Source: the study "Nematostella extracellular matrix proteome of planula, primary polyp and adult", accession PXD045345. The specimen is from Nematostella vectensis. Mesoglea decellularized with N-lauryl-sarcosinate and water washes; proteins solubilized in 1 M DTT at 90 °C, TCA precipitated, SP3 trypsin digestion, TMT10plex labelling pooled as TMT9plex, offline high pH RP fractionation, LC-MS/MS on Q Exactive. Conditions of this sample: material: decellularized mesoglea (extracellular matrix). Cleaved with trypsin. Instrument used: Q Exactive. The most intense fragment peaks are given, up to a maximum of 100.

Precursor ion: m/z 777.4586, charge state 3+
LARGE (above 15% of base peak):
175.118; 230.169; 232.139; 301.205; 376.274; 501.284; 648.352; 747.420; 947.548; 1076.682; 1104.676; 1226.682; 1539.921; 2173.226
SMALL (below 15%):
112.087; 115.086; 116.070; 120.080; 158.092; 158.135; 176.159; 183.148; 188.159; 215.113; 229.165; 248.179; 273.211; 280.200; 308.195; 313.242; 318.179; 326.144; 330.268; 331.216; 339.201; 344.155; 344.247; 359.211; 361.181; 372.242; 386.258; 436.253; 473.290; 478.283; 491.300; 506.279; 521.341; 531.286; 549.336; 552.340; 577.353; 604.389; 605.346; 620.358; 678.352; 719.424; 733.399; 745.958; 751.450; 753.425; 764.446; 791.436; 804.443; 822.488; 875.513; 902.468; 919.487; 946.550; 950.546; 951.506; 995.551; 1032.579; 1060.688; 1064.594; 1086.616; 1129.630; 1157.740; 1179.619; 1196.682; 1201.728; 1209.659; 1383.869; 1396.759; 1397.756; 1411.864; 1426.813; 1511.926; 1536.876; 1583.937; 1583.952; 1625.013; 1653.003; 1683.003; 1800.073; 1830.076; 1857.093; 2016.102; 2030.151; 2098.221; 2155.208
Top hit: (+229.16)-AAEFVK(+229.16)PPIQIFGIEGR (very high, 99%)
Modifications: a TMT 6/10/11-plex tag on the N-terminus and a TMT 6/10/11-plex tag on K6; Elemental formula: C104[13C]8H178N24[15N]2O27; Theoretical neutral mass: 2329.3564 Da; Precursor error: -1.0 ppm; Share of listed intensity explained: 69%; Backbone bonds with an ion: 16 of 16; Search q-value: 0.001; Measured neutral mass: 2329.354 Da; Cleavage: one end was not made by the enzyme; Order not fixed by the main ion series: none
Annotated peaks: 112.09 is Imm-R-NH3; 120.08 is Imm-F; 158.09 is y1-NH3; 175.12 is y1; 215.11 is y2-NH3; 230.17 is intact tag; 232.14 is y2; 273.21 is a1; 301.21 is b1; 308.20 is int. PPI; 318.18 is int. IFG; 339.20 is int. PIQ; 344.16 is y3-NH3; 344.25 is a2; 361.18 is y3; 372.24 is b2; 436.25 is int. PPIQ; 473.29 is a3; 501.28 is b3; 531.29 is y5; 549.34 is int. PPIQI; 620.36 is a4; 648.35 is b4; 678.35 is y6; 719.42 is a5; 747.42 is b5; 791.44 is y7; 902.47 is y8-NH3; 919.49 is y8; 1032.58 is y9; 1076.68 is a6; 1104.68 is b6; 1129.63 is y10; 1201.73 is b7; 1209.66 is y11-NH3; 1226.68 is y11; 1383.87 is a9; 1411.86 is b9; 1511.93 is a10; 1539.92 is b10; 1583.95 is y12; 1625.01 is a11; 1653.00 is b11; 1683.00 is y13; 1800.07 is b12; 1830.08 is y14; 1857.09 is b13; 2030.15 is y16